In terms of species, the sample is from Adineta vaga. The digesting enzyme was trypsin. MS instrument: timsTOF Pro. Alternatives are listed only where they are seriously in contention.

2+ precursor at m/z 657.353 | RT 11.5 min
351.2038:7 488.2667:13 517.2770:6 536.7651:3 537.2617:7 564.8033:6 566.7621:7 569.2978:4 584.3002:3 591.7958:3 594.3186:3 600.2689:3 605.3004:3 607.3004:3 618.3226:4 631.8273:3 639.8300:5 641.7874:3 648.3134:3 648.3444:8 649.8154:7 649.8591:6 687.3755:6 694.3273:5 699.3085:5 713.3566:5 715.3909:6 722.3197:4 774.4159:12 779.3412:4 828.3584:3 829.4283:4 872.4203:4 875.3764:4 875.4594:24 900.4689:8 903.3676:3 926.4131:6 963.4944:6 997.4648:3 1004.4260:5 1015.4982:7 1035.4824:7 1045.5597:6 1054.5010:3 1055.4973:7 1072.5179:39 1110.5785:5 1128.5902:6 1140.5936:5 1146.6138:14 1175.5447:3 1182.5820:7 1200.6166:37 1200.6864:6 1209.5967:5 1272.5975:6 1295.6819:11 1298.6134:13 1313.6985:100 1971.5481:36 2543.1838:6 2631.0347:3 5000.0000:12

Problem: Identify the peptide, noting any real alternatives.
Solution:
- LKGDANNLHGFK (prob. 99%)

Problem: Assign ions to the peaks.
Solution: y3+ 351.2038, y4+ 488.2667, y10++ 536.7651, b11++ 584.3002, parent-H2O++ 648.3444, b7+ 713.3566, y6+ 715.3909, y7+ 829.4283, y8+ 900.4689, b9+ 963.4944, y9+ 1015.4982, y10-H2O+ 1054.5010, y10-NH3+ 1055.4973, y10+ 1072.5179, y11+ 1200.6166, parent+ 1313.6985

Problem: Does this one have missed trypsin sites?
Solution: n = 1; after K2.

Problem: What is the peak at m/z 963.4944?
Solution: What appears at m/z 963.4944 is b9+, namely the first 9 residues (LKGDANNLH), charge 1+.

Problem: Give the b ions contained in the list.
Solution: b7, b9 and b11.

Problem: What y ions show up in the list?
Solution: y3, y4, y6, y7, y8, y9, y10 and y11.